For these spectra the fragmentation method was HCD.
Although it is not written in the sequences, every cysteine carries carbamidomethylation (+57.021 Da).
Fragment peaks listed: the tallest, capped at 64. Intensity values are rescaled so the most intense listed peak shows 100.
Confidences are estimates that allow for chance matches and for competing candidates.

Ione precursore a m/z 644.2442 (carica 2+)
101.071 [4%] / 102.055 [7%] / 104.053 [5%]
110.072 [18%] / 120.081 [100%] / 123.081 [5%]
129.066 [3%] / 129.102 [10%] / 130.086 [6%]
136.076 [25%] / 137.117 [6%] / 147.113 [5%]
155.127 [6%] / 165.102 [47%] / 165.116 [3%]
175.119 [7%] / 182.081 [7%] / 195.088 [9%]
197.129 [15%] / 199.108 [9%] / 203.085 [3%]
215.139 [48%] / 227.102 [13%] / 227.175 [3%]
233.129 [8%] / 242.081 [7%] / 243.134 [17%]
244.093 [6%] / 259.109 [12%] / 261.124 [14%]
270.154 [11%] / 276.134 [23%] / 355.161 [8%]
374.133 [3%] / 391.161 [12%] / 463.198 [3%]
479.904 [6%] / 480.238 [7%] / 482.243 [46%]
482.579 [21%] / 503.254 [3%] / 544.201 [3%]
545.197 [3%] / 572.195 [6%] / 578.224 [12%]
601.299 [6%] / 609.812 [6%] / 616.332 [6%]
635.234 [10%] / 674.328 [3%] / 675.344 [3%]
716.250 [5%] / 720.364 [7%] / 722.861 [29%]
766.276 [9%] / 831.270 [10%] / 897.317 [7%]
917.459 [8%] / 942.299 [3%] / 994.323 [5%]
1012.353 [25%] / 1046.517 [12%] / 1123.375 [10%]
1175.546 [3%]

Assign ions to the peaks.
y1+ +Y 182.081 | y5+ 578.224 | y6+ +G 635.234 | y7+ +M 766.276 | y8+ +M 897.317 | y9+ +D 1012.353 | b2+ +FQ 276.134 | b3+ +D 391.161 | y9-H2O+ 994.323 | y10-NH3+ 1123.375 | b2-NH3+ 259.109 | b3-NH3+ 374.133 | b10-NH3++ 545.197 | Imm-Q 101.071 | Imm-M 104.053 | Imm-H 110.072 | Imm-F 120.081 | Imm-Y 136.076

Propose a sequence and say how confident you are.
FQDMMGHGSDY - almost certain

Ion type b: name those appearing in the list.
b2 and b3.

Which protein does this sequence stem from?
X-ray repair cross-complementing protein 6 (XRCC6, P12956), residues 131 to 141.